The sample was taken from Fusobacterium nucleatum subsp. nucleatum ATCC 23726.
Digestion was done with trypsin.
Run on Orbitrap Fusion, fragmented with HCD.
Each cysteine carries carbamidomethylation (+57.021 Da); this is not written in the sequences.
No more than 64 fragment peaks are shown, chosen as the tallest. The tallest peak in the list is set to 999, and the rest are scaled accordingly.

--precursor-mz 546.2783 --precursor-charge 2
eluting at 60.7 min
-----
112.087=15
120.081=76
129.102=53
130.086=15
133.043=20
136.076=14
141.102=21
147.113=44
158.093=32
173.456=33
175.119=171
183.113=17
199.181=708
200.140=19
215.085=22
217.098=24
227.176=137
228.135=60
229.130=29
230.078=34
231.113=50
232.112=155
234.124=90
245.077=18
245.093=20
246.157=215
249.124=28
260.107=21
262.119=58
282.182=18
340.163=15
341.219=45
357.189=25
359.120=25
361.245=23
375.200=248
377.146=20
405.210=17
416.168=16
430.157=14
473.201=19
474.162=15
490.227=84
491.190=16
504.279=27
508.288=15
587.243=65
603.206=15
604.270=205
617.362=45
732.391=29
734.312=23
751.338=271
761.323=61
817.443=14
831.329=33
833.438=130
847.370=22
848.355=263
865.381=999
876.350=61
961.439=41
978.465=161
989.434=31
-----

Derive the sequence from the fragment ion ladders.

From precursor m/z 546.2783 and charge 2+, the neutral mass comes to 1090.542 Da.

The y-ion series, read from the C-terminus, with a start of 19.018 (water plus a proton):
y1 175.119: +156.101 = R
y2 246.157: +71.038 = A
y3 375.200: +129.043 = E
y4 490.227: +115.027 = D
y5 604.270: +114.043 = N
y6 751.338: +147.068 = F
y7 865.381: +114.043 = N
y8 978.465: +113.084 = L/I
The whole peptide (MH+) lies 113.08 above the last y ion, matching L/I

Reading the b ions from the N-terminus, with a proton (1.007) as the start:
b2 227.176: +226.169 = perhaps L/I + L/I
b3 341.219: +114.043 = N

The peptide matched here is IINFNDEAR; its mass is calculated as 1090.541 Da. Caveat: nothing in these steps tells L from I.

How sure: firm, 99%
Labelled peaks:
865.381  y_7
199.181  a_2
751.338  y_6
848.355  y_7-NH3
375.200  y_3
246.157  y_2
604.270  y_5
175.119  y_1
978.465  y_8
227.176  b_2
234.124  internal-NF-CO
490.227  y_4
120.081  imm. F
587.243  y_5-NH3
228.135  internal-IN
262.119  internal-NF
341.219  b_3
961.439  y_8-NH3
230.078  internal-ND
158.093  y_1-NH3
229.130  y_2-NH3
357.189  y_3-H2O
359.120  internal-NDE
734.312  y_6-NH3
847.370  y_7-H2O
377.146  internal-FND
473.201  y_4-NH3
200.140  internal-IN-CO
245.077  internal-DE
491.190  internal-NFND
112.087  imm. R-NH3
430.157  internal-NDEA